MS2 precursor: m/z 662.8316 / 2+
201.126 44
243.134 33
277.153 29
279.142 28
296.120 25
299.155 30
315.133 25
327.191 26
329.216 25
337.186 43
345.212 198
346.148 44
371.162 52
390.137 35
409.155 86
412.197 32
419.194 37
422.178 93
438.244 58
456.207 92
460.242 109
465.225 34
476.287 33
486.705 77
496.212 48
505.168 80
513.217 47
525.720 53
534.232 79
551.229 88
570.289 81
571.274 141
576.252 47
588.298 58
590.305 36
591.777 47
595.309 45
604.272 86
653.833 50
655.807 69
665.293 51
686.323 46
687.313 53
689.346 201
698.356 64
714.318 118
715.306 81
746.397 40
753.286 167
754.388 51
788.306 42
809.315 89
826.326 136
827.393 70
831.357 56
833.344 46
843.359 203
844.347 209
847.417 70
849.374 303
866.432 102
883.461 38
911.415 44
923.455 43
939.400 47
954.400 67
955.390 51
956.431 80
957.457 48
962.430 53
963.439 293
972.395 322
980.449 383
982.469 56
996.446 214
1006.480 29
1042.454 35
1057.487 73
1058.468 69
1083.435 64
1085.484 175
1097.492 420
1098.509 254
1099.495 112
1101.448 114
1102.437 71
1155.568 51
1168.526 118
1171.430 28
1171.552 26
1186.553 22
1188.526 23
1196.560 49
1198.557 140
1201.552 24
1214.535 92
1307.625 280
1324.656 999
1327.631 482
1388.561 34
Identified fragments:
345.212,y3
460.242,y4
588.298,y5
689.346,y6
849.374,y7
996.446,y8
1097.492,y9
1196.560,y10
329.216,b3
476.287,b4
980.449,b8
570.289,y5-18
571.274,y5-17
831.357,y7-18
847.417,b7-18
962.430,b8-18
653.833,precursor-18(2+)
1324.656,precursor
409.155,int. TFC(cam)
505.168,int. C(cam)TQD
Candidate: KVTFC(cam)TQDPTK (99%)
Formula: C57H93N15O19S | Precursor mass error: -0.5 ppm | Share of listed intensity explained: 36% | Backbone bonds with an ion: 8 of 10 | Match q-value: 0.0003 | Taxon: Mus musculus | Order not fixed by the main ion series: P9-K11

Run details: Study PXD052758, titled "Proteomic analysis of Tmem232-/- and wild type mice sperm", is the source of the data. The sample analysed here came from Mus musculus. Enzyme: trypsin. Instrument for these spectra: timsTOF Pro. The software merged each recognised isotope cluster into one peak at charge 1.